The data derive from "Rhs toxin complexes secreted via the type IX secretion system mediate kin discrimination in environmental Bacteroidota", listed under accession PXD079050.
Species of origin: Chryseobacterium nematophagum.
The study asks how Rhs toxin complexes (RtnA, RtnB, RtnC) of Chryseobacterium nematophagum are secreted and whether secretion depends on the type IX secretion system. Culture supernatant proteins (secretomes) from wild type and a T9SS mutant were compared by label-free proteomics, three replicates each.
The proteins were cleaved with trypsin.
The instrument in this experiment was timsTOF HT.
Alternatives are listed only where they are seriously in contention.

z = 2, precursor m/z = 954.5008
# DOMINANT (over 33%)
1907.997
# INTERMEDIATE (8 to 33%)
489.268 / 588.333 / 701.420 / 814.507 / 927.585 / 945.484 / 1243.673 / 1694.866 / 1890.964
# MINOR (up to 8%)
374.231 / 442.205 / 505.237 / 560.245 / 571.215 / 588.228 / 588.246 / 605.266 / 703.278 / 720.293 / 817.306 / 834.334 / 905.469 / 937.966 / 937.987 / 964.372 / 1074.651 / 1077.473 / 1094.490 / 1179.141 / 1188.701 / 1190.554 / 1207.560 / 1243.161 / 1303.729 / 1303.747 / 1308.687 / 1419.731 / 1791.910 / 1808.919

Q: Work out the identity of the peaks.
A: 489.268: y4 | 588.333: y5 | 701.420: y6 | 814.507: y7 | 927.585: y8 | 1074.651: y9 | 1188.701: y10 | 1303.729: y11 | 1694.866: y14 | 1808.919: y15 | 442.205: b4 | 605.266: b5 | 720.293: b6 | 834.334: b7 | 1094.490: b9 | 1207.560: b10 | 1419.731: b12 | 1791.910: y15-NH3 | 588.246: b5-NH3 | 703.278: b6-NH3 | 817.306: b7-NH3 | 964.372: b8-NH3 | 1077.473: b9-NH3 | 1190.554: b10-NH3 | 945.484: p-H2O++ | 1907.997: p

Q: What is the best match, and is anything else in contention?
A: VNNNYDNFLLLVDNIK
ID confidence: secure